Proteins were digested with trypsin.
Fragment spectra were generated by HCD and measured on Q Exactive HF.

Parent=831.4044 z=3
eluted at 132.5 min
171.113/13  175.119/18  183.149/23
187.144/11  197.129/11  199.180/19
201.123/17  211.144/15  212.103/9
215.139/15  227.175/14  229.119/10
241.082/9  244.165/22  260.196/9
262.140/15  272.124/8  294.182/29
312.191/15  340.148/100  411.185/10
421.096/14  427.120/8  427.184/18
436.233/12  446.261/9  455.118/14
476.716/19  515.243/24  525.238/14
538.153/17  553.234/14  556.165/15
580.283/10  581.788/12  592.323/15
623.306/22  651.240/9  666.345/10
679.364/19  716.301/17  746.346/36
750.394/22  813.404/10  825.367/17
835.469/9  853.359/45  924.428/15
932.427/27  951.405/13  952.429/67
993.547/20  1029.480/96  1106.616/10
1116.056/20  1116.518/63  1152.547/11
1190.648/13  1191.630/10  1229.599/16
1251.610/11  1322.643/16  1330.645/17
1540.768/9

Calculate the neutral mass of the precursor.
A neutral mass of 2491.191 Da follows from (m/z − 1.00728) × 3.

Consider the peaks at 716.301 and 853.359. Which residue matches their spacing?
The two peaks differ by 137.058; this matches histidine (H), residue mass 137.059.

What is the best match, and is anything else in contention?
DATQHYHVPLTLSPWGYSTYR [firm]

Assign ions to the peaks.
1029.480: y8; 952.429: b8; 1116.518: y9; 853.359: b7; 746.346: y6; 294.182: int PLT-H2O; 932.427: y7; 515.243: y8^2; 183.149: int PL-CO; 623.306: b11-H2O^2; 476.716: b8^2; 427.184: b7^2; 175.119: y1; 201.123: int LS; 716.301: b6; 825.367: a7; 1330.645: y11; 1229.599: y10; 215.139: int LT; 924.428: a8; 211.144: int PL; 312.191: int PLT; 525.238: b9^2; 553.234: b5; 581.788: b10^2; 187.144: int LT-CO; 197.129: int VP; 1540.768: y13

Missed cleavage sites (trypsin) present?
No site was missed.

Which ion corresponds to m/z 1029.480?
That peak, m/z 1029.480, is y8: the last 8 residues (PWGYSTYR), charge 1+.